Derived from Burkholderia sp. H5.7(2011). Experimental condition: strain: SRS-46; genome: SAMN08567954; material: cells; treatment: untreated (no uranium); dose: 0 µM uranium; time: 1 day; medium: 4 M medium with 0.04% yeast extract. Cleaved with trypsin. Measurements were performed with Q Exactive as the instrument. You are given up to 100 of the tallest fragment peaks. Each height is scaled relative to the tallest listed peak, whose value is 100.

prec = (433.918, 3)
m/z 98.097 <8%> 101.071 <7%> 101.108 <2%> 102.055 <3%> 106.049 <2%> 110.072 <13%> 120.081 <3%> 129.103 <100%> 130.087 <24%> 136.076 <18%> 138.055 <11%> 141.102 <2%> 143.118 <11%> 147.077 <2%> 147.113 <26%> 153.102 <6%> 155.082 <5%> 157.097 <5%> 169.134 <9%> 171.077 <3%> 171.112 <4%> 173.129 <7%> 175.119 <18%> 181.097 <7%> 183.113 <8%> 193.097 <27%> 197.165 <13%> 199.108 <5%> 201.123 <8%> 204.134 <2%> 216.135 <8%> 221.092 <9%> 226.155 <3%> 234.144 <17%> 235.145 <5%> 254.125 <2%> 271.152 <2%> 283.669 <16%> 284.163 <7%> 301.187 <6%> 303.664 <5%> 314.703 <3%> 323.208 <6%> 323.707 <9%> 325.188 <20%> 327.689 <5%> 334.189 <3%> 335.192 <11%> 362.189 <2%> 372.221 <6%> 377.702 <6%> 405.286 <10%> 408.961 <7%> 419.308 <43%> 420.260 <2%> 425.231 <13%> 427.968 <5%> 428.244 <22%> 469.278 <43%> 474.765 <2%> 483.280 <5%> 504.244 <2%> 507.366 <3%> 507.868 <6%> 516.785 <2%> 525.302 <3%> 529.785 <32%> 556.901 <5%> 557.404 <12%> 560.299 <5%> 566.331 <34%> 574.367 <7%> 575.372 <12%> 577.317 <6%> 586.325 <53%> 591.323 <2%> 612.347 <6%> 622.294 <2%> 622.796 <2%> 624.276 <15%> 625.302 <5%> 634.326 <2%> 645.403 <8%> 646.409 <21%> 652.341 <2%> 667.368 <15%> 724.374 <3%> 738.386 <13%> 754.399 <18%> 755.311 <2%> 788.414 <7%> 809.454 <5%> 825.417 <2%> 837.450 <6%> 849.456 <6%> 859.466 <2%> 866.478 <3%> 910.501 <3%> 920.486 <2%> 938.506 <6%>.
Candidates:
1) KINRPGAEVTSK (confidence 99%)
Mods: none
Molecular formula: C55H98N18O18
Monoisotopic mass: 1298.7306 Da
Share of listed intensity explained: 36%
Backbone bonds with an ion: 7 of 11
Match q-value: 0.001
Neutral mass: 1298.732 Da
Order taken from the database: N3-R4, P5-E8
Marked peaks: 101.108 [a1+], 102.055 [imm E], 129.103 [y1-H2O+], 130.087 [y1-NH3+], 147.113 [y1+], 216.135 [y2-H2O+], 234.144 [y2+], 325.188 [b6-NH3++], 335.192 [y3+], 425.231 [b8-NH3++], 428.244 [precursor-NH3+++], 474.765 [b9-NH3++], 483.280 [b9++], 529.785 [y10++], 577.317 [b11++], 586.325 [y11++], 788.414 [y8+], 849.456 [b8-NH3+], 866.478 [b8+]